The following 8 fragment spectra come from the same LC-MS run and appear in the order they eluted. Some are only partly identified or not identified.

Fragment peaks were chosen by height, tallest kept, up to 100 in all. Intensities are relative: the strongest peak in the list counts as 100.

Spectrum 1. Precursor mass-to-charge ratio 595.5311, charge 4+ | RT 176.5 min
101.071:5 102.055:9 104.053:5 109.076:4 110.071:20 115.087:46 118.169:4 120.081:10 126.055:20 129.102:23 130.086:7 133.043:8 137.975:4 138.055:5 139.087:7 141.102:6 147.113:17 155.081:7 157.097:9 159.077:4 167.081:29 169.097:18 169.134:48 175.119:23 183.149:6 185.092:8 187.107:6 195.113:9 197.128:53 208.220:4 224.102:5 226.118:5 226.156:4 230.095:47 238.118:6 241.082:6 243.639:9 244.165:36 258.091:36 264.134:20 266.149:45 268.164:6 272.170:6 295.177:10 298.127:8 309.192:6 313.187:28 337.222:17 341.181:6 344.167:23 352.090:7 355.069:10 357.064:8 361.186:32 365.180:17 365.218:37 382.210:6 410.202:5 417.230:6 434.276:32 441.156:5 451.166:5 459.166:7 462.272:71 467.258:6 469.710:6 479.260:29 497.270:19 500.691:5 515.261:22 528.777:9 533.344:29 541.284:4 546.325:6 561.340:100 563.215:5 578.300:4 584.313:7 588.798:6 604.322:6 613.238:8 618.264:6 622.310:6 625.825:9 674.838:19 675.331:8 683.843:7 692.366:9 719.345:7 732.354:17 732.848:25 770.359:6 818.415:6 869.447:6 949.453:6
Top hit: VPPAPVPC(cam)PPPS(ph)PGPSAVPSS(ph)PK (moderate, 70%); alternatively VPPAPVPC(cam)PPPSPGPS(ph)AVPSS(ph)PK (very low, 15%); alternatively other (very low, 15%)
Measured neutral mass: 2378.095 Da
Fragment matches, assuming the first: 129.102 -> y1-H2O, 130.086 -> y1-NH3, 133.043 -> C(cam) immonium, 147.113 -> y1, 157.097 -> y3-H3PO4(2+), 169.134 -> a2, 197.128 -> b2, 226.156 -> y2-H2O, 244.165 -> y2, 266.149 -> internal PPA, 268.164 -> internal APV, 298.127 -> y5(2+), 313.187 -> y3-H3PO4, 337.222 -> a4, 352.090 -> internal PSS(ph), 365.218 -> b4, 410.202 -> internal PGPSA, 434.276 -> a5, 459.166 -> internal PPPS(ph), 462.272 -> b5, 497.270 -> y5-H3PO4, 533.344 -> a6, 561.340 -> b6, 613.238 -> internal PPPS(ph)PG, 732.354 -> y15-H3PO4(2+), 818.415 -> b8

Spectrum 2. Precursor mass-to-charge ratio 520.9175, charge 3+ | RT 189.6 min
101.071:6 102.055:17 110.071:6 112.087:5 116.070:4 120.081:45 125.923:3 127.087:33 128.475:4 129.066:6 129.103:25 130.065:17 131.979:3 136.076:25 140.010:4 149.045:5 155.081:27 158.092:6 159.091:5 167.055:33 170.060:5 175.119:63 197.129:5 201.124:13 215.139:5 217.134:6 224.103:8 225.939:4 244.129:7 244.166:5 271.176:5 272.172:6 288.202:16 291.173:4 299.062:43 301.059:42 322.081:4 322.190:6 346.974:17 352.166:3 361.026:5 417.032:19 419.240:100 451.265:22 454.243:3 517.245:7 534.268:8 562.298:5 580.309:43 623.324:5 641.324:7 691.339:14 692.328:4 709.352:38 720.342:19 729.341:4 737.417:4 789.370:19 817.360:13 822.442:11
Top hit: KDSLS(ph)QLEEYLR (moderate, 75%); alternatively KDS(ph)LSQLEEYLR (very low, 25%)
Measured neutral mass: 1559.731 Da
Fragment matches, assuming the first: 101.071 -> Q immonium, 102.055 -> E immonium, 112.087 -> R-NH3 immonium, 136.076 -> Y immonium, 158.092 -> y1-NH3, 175.119 -> y1, 244.129 -> b2, 271.176 -> y2-NH3, 288.202 -> y2, 451.265 -> y3, 562.298 -> y4-H2O, 580.309 -> y4, 641.324 -> b6-H3PO4, 691.339 -> y5-H2O, 692.328 -> y5-NH3, 709.352 -> y5, 822.442 -> y6

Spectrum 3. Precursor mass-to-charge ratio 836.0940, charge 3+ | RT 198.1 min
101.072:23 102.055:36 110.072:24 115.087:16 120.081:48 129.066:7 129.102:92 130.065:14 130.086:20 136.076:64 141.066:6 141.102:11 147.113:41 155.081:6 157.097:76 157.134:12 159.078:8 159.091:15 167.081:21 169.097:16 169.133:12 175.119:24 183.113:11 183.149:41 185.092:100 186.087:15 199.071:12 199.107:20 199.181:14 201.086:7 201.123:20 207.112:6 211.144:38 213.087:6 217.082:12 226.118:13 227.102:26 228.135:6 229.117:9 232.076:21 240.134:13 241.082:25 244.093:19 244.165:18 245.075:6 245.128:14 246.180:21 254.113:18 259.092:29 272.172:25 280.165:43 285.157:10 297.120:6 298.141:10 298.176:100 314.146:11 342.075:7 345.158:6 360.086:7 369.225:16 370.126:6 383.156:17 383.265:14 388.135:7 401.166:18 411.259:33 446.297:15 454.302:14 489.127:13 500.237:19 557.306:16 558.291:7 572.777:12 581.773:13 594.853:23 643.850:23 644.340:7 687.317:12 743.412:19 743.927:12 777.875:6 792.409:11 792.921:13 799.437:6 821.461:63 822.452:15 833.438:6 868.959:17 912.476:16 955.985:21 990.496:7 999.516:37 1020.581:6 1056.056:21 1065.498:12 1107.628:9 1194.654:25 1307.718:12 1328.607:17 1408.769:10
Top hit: SPILSSSAS(ph)TSTLSSAKPFMSLVK (low, 50%); alternatively SPILSSSASTS(ph)TLSSAKPFMSLVK (very low, 20%); alternatively SPILSSSAST(ph)STLSSAKPFMSLVK (very low, 10%); alternatively SPILSSSASTST(ph)LSSAKPFMSLVK (very low, 5%); alternatively other (very low, 15%)
Measured neutral mass: 2505.260 Da
Fragment matches, assuming the first: 120.081 -> F immonium, 129.102 -> y1-H2O, 130.086 -> y1-NH3, 147.113 -> y1, 157.097 -> a2, 167.081 -> b2-H2O, 185.092 -> b2, 246.180 -> y2, 280.165 -> b3-H2O, 298.176 -> b3, 383.265 -> a4, 411.259 -> b4, 446.297 -> y4, 821.461 -> y7, 833.438 -> y16-H3PO4(2+), 868.959 -> y17-H3PO4(2+), 912.476 -> y18-H3PO4(2+), 955.985 -> y19-H3PO4(2+), 999.516 -> y20-H3PO4(2+), 1020.581 -> y9, 1056.056 -> y21-H3PO4(2+), 1065.498 -> b21-H2O(2+), 1107.628 -> y10, 1194.654 -> y11, 1307.718 -> y12, 1408.769 -> y13

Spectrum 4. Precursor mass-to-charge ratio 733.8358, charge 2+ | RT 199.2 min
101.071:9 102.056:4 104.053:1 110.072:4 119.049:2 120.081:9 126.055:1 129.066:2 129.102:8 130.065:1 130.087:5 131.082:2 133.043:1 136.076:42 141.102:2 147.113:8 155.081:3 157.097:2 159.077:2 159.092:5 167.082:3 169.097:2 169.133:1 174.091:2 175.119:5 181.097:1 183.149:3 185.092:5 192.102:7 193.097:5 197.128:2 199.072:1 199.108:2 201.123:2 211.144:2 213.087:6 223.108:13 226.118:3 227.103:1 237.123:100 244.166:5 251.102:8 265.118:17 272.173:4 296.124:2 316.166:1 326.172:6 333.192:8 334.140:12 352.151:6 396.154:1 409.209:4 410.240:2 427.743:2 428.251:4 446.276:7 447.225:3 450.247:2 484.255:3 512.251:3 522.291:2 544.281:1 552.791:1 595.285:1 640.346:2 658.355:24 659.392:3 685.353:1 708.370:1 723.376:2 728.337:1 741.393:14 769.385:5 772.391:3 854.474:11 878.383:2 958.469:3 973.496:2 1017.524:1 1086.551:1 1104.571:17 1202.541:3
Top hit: TYSYLT(ph)PDLWK (very high, 99%)
Modified residues: phosphorylation on T6
Formula: C67H96N13O22P
Measured neutral mass: 1465.657 Da
Order not shown by the fragments: T1-Y2, Y4-T6, P7-D8
Fragment matches: 129.102 -> y1-H2O, 130.087 -> y1-NH3, 136.076 -> Y immonium, 147.113 -> y1, 159.092 -> W immonium, 185.092 -> internal PD-CO, 213.087 -> internal PD, 223.108 -> internal YS-CO, 237.123 -> a2, 251.102 -> internal YS, 265.118 -> b2, 316.166 -> y2-NH3, 326.172 -> internal PDL, 333.192 -> y2, 334.140 -> b3-H2O, 352.151 -> b3, 427.743 -> y7-H3PO4(2+), 446.276 -> y3, 512.251 -> internal PDLW, 544.281 -> y4-NH3, 552.791 -> y9-H3PO4(2+), 640.346 -> y5-H2O, 658.355 -> y5, 741.393 -> y6-H3PO4, 854.474 -> y7-H3PO4, 1104.571 -> y9-H3PO4, 1202.541 -> y9

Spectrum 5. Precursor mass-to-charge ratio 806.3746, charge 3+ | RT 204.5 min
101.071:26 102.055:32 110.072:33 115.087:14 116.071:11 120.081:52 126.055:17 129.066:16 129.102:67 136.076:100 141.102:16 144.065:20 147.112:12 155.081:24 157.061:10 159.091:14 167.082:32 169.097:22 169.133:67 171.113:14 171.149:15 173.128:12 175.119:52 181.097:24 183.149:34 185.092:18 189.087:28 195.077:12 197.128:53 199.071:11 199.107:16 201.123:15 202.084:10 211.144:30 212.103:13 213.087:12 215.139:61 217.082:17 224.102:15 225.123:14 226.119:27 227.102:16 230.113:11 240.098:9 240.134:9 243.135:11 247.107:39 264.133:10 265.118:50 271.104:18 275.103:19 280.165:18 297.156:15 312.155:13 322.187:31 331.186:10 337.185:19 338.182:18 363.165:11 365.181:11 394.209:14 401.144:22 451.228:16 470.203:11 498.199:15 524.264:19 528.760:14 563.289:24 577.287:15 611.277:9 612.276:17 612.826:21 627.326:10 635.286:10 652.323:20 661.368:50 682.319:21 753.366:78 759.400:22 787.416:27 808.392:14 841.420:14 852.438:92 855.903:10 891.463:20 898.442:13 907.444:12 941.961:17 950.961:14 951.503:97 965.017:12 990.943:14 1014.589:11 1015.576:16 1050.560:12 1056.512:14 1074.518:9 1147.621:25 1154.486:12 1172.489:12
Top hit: EYGS(ph)PLKAYT(ph)PVVVTQWYR (high, 85%); alternatively EYGS(ph)PLKAY(ph)TPVVVTQWYR (very low, 5%)
Modified residues: phosphorylation on S4 and phosphorylation on T10
Formula: C107H159N25O35P2
Measured neutral mass: 2416.102 Da
Order not shown by the fragments: E1-T10
Fragment matches, assuming the first: 101.071 -> Q immonium, 102.055 -> a1, 136.076 -> Y immonium, 159.091 -> W immonium, 175.119 -> y1, 265.118 -> a2, 275.103 -> b2-H2O, 338.182 -> y2, 524.264 -> y3, 635.286 -> y4-NH3, 652.323 -> y4, 753.366 -> y5, 852.438 -> y6, 898.442 -> b16-H3PO4(2+), 951.503 -> y7, 1050.560 -> y8, 1147.621 -> y9, 1172.489 -> b10-H3PO4

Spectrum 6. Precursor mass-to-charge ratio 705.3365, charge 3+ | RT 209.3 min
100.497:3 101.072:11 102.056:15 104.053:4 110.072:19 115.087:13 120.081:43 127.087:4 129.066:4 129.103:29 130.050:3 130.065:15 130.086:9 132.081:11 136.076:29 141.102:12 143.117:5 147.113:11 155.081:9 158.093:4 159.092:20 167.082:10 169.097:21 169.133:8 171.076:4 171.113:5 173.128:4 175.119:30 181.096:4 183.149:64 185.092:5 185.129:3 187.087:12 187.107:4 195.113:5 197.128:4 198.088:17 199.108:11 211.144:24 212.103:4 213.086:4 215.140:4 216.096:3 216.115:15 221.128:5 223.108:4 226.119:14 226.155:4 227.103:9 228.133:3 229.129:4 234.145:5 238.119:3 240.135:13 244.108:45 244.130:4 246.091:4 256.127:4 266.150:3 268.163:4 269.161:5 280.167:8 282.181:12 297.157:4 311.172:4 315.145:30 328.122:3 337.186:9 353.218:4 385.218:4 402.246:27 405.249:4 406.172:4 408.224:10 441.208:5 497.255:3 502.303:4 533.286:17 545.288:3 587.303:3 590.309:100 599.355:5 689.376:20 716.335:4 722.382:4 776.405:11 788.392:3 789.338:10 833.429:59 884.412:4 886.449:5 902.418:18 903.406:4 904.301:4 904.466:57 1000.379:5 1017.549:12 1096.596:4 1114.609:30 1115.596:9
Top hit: GWAFGSNS(ph)LPIAGSVGMGVAR (low, 60%); alternatively GWAFGS(ph)NSLPIAGSVGMGVAR (very low, 35%)
Measured neutral mass: 2112.988 Da
Fragment matches, assuming the first: 101.072 -> internal AG-CO, 104.053 -> M immonium, 120.081 -> F immonium, 129.066 -> internal AG, 143.117 -> internal VA-CO, 158.093 -> y1-NH3, 159.092 -> W immonium, 169.097 -> internal SV-H2O, 171.113 -> internal VA, 175.119 -> y1, 183.149 -> internal LP-CO, 185.129 -> internal IA, 187.107 -> internal SV, 198.088 -> internal AGS-H2O, 211.144 -> internal LP, 216.096 -> internal AGS, 216.115 -> a2, 226.119 -> internal GSV-H2O, 228.133 -> internal GVA, 229.129 -> y2-NH3, 244.108 -> b2, 244.130 -> internal GSV, 246.091 -> internal GMG, 282.181 -> internal PIA, 315.145 -> b3, 385.218 -> y4-NH3, 402.246 -> y4, 406.172 -> internal FGSN, 533.286 -> y5, 590.309 -> y6, 689.376 -> y7, 776.405 -> y8, 789.338 -> b8-H3PO4, 833.429 -> y9, 886.449 -> y10-H2O, 902.418 -> b9-H3PO4, 904.466 -> y10, 1017.549 -> y11, 1096.596 -> y12-H2O, 1114.609 -> y12

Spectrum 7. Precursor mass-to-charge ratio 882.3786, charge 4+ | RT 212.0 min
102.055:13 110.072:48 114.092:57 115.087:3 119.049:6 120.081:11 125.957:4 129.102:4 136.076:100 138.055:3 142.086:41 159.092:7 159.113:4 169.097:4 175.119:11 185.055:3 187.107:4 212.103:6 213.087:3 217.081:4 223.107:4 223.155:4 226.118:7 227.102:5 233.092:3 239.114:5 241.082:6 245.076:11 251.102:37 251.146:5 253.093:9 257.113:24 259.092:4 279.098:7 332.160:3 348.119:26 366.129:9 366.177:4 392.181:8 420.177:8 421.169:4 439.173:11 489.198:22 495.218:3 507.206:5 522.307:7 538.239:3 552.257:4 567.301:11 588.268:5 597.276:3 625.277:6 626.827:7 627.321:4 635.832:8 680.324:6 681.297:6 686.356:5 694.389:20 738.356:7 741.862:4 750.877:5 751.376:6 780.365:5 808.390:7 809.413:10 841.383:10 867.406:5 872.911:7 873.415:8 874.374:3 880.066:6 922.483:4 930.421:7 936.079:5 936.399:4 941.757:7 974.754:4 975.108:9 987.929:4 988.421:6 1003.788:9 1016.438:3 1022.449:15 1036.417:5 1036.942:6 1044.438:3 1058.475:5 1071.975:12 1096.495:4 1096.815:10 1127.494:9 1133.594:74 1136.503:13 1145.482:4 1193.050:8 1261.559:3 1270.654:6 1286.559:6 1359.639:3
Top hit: (ac)-VDYSVWDHIEVS(ph)DDEDETHPNIDTASLFR (very high, 99%)
Modified residues: acetylation on the N-terminus and phosphorylation on S12
Formula: C150H217N38O59P
Measured neutral mass: 3525.485 Da
Order not shown by the fragments: V5-H8, I9-E10, V11-S12, P20-I22, T24-A25, S26-F28
Fragment matches: 102.055 -> E immonium, 110.072 -> H immonium, 114.092 -> a1, 120.081 -> F immonium, 136.076 -> Y immonium, 142.086 -> b1, 159.092 -> W immonium, 159.113 -> internal SV-CO, 169.097 -> internal SV-H2O, 175.119 -> y1, 187.107 -> internal SV, 212.103 -> internal PN, 217.081 -> internal DT, 223.107 -> internal YS-CO, 233.092 -> internal YS-H2O, 239.114 -> internal TH, 245.076 -> internal DE, 251.102 -> internal YS, 253.093 -> internal DH, 257.113 -> b2, 279.098 -> internal DY, 348.119 -> internal DYS-H2O, 366.129 -> internal DYS, 366.177 -> internal DHI, 392.181 -> a3, 420.177 -> b3, 439.173 -> internal WDH, 489.198 -> b4-H2O, 495.218 -> internal DHIE, 507.206 -> b4, 522.307 -> y4, 538.239 -> internal VWDH, 552.257 -> internal WDHI, 567.301 -> y10(2+), 588.268 -> b5-H2O, 626.827 -> y11-H2O(2+), 627.321 -> y11-NH3(2+), 635.832 -> y11(2+), 686.356 -> y12(2+), 694.389 -> y6, 741.862 -> y13-H2O(2+), 750.877 -> y13(2+), 751.376 -> y13(2+) isotope, 808.390 -> y14(2+), 809.413 -> y7, 872.911 -> y15(2+), 873.415 -> y15(2+) isotope, 930.421 -> y16(2+), 987.929 -> y17(2+), 1022.449 -> y18-H3PO4(2+), 1044.438 -> b8, 1071.975 -> y19-H3PO4(2+), 1133.594 -> y10, 1136.503 -> y20-H3PO4(2+), 1193.050 -> y21-H3PO4(2+), 1270.654 -> y11, 1286.559 -> b10

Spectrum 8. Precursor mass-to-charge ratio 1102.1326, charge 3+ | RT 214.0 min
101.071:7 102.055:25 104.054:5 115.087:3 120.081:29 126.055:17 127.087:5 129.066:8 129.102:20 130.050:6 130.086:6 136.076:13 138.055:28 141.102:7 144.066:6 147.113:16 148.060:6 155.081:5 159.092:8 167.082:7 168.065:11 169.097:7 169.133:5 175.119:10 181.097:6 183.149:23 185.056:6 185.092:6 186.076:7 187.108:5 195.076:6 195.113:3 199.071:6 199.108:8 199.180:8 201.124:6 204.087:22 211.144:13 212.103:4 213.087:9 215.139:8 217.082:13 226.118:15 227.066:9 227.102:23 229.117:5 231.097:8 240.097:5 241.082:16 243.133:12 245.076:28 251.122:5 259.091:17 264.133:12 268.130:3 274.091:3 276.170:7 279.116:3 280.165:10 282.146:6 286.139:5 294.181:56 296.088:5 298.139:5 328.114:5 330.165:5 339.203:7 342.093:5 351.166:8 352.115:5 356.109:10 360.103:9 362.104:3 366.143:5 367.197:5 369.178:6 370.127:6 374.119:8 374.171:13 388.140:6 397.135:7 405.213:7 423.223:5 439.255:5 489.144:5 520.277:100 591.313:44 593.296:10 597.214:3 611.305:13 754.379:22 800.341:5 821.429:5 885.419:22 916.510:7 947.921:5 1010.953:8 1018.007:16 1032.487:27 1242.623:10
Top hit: LESPTT(ph)PLLDDMDGSQDS(ph)PIFMYAPEFK (low, 45%); alternatively LESPT(ph)TPLLDDMDGSQDS(ph)PIFMYAPEFK (very low, 15%); alternatively LESPTTPLLDDMDGS(ph)QDS(ph)PIFMYAPEFK (very low, 10%); alternatively LESPTT(ph)PLLDDMDGS(ph)QDSPIFMYAPEFK (very low, 10%); alternatively other (very low, 20%)
Measured neutral mass: 3303.376 Da
Fragment matches, assuming the first: 101.071 -> Q immonium, 102.055 -> E immonium, 104.054 -> M immonium, 120.081 -> F immonium, 129.102 -> y1-H2O, 130.086 -> y1-NH3, 136.076 -> Y immonium, 147.113 -> y1, 215.139 -> a2, 243.133 -> b2, 268.130 -> internal SPT-H2O, 276.170 -> y2-H2O, 286.139 -> internal SPT, 294.181 -> y2, 298.139 -> internal APE, 330.165 -> b3, 362.104 -> internal DDM, 369.178 -> y6-NH3(2+), 374.171 -> internal PEF, 405.213 -> y3-H2O, 423.223 -> y3, 439.255 -> internal PLLD, 520.277 -> y4, 591.313 -> y5, 611.305 -> b6-H3PO4, 754.379 -> y6, 885.419 -> y7, 1242.623 -> y10

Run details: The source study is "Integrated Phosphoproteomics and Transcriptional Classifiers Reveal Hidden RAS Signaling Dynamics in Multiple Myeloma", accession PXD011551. Sample organism: Homo sapiens. Sample conditions: health: multiple myeloma; strain: AMO-1; extract: phosphopeptide enrichment (Fe3+-IMAC). Enzymatic digestion was performed using trypsin. For these measurements the instrument was Q Exactive Plus and fragmentation was done by HCD.